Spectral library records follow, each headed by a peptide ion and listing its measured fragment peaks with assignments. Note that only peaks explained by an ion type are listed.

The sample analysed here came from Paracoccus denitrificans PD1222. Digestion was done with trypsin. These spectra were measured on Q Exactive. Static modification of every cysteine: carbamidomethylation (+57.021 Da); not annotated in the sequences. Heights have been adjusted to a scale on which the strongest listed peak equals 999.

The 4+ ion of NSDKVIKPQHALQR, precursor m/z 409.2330
175.12 999 y1
303.18 626 y2
416.26 207 y3
425.24 601 y7^2
487.30 554 y4
489.29 179 y8^2
545.82 196 y9^2
595.36 172 y10^2
624.36 647 y5
849.47 539 y7
Chance of being right: 99%